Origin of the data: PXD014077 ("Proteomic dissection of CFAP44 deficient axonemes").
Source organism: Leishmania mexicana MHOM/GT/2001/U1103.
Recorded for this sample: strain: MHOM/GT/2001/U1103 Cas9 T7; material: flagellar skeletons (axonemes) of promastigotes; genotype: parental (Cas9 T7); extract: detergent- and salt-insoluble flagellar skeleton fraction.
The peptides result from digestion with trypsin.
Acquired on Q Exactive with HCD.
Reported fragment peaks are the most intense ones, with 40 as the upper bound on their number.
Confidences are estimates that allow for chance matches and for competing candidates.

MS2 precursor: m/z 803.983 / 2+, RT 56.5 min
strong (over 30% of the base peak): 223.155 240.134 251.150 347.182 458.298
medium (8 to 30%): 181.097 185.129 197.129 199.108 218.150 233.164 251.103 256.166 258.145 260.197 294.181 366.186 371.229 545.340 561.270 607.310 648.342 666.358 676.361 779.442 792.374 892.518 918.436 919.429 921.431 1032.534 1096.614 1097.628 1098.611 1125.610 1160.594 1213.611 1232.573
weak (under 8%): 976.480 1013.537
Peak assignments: 223.155 = a2; 458.298 = y4; 251.150 = b2; 240.134 = internal GTV-H2O; 347.182 = b3-H2O; 666.358 = b6; 258.145 = internal GTV; 260.197 = y2; 181.097 = internal PT-H2O; 779.442 = b7; 197.129 = internal VP; 892.518 = b8; 648.342 = b6-H2O; 199.108 = internal PT; 371.229 = internal LGTV
Best match: HINSTLLLGTVPTIK (good)
Formula: C73H127N19O21
Calculated mass: 1605.9454 Da
Intensity explained: 57%
Backbone bonds with an ion: 6 of 14
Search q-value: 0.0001
Protein match: Calponin-homology (CH) domain-containing protein (LMXM_14_0100, E9APK4)
Residues: 994-1008
Species: Leishmania mexicana
Neutral mass: 1605.951 Da
Order not shown by the fragments: H1-I2, N3-L6, G9-V11, P12-T13, I14-K15